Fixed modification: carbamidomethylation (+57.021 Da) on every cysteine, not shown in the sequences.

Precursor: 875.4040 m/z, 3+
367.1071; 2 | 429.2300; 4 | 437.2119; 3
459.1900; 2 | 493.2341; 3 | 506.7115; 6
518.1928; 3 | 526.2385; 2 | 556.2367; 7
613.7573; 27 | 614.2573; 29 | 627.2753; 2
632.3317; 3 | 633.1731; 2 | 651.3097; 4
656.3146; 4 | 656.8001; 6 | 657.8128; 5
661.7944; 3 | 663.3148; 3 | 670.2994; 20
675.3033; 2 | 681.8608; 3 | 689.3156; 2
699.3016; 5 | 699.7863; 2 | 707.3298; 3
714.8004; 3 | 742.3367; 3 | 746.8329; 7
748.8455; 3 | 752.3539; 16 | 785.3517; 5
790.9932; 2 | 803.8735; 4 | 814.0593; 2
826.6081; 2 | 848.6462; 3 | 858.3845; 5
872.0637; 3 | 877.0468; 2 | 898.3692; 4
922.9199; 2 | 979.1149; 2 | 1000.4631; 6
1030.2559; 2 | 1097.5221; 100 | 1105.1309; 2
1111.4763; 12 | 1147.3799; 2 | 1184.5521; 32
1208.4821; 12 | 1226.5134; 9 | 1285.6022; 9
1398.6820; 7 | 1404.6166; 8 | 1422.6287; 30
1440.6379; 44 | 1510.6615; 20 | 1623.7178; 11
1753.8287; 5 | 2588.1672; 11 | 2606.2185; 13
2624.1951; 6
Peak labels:
429.2300 internal VDIT
437.2119 y3
506.7115 b9++
556.2367 b10++
613.7573 b11++
614.2573 b11++ 13C
651.3097 y5
663.3148 internal PSHNLN
670.2994 b12++
748.8455 y13-NH3++
752.3539 y6
898.3692 b8
1000.4631 y8
1097.5221 y9
1111.4763 b10
1184.5521 y10
1208.4821 b11-H2O
1226.5134 b11
1285.6022 y11
1398.6820 y12
1422.6287 b13-H2O
1440.6379 b13
2624.1951 precursor
Candidate sequences: {"M[+15.9949]SDPSHNLNVDITSPTFTDVDFR": "98%"}
Modifications: oxidation on M1 | Formula: C112H170N30O41S | Matched intensity: 69% | Source protein: LOW QUALITY PROTEIN: apolipoprotein Bb, tandem duplicate 1 (apobb.1, A0A6P6RLQ1) | Position in protein: 3365-3387 | Stretches of unproven order: M1-L8, T16-F17, D19-V20, D21-R23

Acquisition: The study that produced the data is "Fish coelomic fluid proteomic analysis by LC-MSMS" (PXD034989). For digestion, trypsin was used. The peptides were measured on timsTOF Pro.